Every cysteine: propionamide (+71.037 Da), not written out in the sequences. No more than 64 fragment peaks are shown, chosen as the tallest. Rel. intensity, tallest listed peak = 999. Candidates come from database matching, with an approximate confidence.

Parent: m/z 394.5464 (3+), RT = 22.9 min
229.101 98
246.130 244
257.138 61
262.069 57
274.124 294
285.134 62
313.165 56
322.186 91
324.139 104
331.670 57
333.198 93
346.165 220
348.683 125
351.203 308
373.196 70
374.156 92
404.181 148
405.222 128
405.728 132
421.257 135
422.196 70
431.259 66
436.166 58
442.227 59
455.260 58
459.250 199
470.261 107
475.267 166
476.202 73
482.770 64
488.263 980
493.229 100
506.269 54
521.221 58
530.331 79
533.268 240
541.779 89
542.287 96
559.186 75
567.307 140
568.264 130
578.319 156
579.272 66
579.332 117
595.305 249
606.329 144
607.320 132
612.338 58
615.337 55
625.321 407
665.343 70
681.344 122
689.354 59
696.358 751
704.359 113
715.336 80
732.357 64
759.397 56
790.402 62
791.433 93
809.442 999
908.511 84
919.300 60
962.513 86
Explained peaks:
351.203 y3 +FGK
488.263 y4 +H
625.321 y5 +H
313.165 y5^2
696.358 y6 +A
348.683 y6^2
809.442 y7 +L
405.222 y7^2
908.511 y8 +V
541.779 y9^2 +C
274.124 b2 +VC
533.268 y9-NH3^2
246.130 a2
257.138 int HF-CO
285.134 int HF
322.186 int LAH
346.165 int AHH
421.257 int VLAH
422.196 int HHF
459.250 int LAHH
493.229 int AHHF
Interpretation: VCVLAHHFGK
Confidence in the match: 0.99
Modified residues: only the fixed ones
Chemical formula: C54H84N16O12S
Theoretical neutral mass: 1180.6175 Da
Share of listed intensity explained: 59%
Protein: Hemoglobin subunit beta (HBB, P68871)
Protein positions: 112-121
Species: Homo sapiens
Stretches of unproven order: F8-K10

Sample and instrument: The origin of the sample is Homo sapiens. Recorded for this sample: material: cerebral cortex; clinical group: chronic traumatic encephalopathy; extract: sarkosyl-insoluble fraction. Digestion protease: trypsin. Instrument of acquisition: timsTOF Pro.